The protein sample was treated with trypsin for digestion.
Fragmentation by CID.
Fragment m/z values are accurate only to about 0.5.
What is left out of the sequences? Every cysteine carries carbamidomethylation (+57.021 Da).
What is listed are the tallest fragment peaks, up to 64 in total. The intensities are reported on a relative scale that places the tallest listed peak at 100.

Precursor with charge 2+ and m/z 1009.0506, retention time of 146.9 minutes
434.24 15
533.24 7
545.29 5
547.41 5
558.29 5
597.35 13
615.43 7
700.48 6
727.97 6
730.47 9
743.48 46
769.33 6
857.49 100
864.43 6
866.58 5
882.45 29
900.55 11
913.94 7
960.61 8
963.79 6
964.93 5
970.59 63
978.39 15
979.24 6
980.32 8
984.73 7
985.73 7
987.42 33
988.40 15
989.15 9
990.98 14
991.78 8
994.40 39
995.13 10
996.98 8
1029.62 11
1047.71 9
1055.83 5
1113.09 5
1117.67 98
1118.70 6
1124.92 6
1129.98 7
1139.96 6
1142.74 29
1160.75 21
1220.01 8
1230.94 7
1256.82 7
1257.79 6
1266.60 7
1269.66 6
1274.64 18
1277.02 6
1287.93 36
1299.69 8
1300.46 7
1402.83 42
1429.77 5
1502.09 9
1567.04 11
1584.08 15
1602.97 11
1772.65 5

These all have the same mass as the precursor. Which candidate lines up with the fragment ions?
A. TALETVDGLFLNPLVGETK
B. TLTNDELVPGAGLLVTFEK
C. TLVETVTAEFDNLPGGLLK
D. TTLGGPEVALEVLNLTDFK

Chosen: A (TALETVDGLFLNPLVGETK). Matched b and y ion counts: 19 for A, 3 for B, 0 for C and 0 for D.

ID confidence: almost certain
Assignments:
ion	m/z
y4	434.24
y5 +V	533.24
y7 +PL	743.48
y8 +N	857.49
y9 +L	970.59
y10 +F	1117.67
y11 +L	1230.94
y12 +G	1287.93
y13 +D	1402.83
y14 +V	1502.09
y15 +T	1602.97
y16++ +E	866.58
b6	615.43
b7 +D	730.47
b9 +GL	900.55
b10 +F	1047.71
b11 +L	1160.75
b12 +N	1274.64
b15 +PLV	1584.08
y12-H2O	1269.66
b6-H2O	597.35
b8-H2O	769.33
b9-H2O	882.45
b10-H2O	1029.62
b11-H2O	1142.74
b12-H2O	1256.82
b15-NH3	1567.04
y10 M+1	1118.70